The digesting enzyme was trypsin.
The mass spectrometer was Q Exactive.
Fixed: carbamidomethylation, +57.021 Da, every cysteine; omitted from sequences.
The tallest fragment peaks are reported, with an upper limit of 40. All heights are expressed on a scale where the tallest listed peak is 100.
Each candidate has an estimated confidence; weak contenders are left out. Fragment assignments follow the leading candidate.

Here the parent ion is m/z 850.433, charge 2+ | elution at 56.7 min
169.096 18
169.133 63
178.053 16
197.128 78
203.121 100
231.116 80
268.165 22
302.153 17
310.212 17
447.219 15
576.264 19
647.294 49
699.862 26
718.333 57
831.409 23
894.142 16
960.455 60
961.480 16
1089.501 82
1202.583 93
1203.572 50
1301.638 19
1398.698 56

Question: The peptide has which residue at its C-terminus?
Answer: Lysine (K)

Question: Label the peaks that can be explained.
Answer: 169.096 int(AP); 169.133 int(PV-CO); 197.128 int(PV); 203.121 a2; 231.116 b2; 268.165 int(VAP); 302.153 b3; 310.212 int(PVL); 447.219 y4; 576.264 y5; 647.294 y6; 699.862 y13^2; 718.333 y7; 831.409 y8; 960.455 y9; 1089.501 y10; 1202.583 y11; 1301.638 y12; 1398.698 y13

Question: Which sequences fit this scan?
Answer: MVAPVLEEIAAENGEK 0.99